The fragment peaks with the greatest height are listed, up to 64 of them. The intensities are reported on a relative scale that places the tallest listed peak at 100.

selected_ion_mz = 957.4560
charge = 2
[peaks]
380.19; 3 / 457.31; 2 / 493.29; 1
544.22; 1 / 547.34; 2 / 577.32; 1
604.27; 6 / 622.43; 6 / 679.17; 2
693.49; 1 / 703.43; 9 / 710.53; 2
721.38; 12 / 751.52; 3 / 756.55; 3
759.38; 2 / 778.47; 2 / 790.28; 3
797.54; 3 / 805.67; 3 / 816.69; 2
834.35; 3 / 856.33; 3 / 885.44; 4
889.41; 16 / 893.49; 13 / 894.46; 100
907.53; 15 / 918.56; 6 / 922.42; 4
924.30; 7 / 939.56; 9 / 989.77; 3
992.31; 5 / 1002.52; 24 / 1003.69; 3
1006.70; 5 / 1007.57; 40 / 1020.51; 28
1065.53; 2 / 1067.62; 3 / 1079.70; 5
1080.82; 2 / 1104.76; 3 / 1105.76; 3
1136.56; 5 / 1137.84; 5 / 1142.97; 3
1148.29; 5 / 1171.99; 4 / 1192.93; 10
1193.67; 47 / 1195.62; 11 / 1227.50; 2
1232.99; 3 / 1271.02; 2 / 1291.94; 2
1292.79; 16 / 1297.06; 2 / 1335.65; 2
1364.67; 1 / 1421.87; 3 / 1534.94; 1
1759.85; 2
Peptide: TYDLEVWLPSYNDYK[Label:13C(6)15N(2)] (0.50); else TYDIEVWLPSYNDYK[Label:13C(6)15N(2)] (0.50)
Observed mass: 1912.897 Da
Marked peaks (first sequence): 547.34 y4; 797.54 y6 +SY; 894.46 y7 +P; 1007.57 y8 +L; 1193.67 y9 +W; 1292.79 y10 +V; 1421.87 y11 +E; 380.19 b3 +TYD; 493.29 b4 +L; 622.43 b5 +E; 721.38 b6 +V; 907.53 b7 +W; 1020.51 b8 +L; 1759.85 b14; 604.27 b5-H2O; 703.43 b6-H2O; 889.41 b7-H2O; 1002.52 b8-H2O; 1003.69 b8-H2O iso1

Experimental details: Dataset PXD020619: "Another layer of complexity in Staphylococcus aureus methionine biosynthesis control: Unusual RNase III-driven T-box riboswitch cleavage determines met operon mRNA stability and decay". Organism: Staphylococcus aureus subsp. aureus str. Newman. Recorded for this sample: strain: Newman; material: cells; medium: chemically defined medium without methionine; treatment: methionine addition after methionine deprivation; dose: 10 mM methionine. Digested with trypsin. MS2 resolution: low (0.5 m/z tolerance).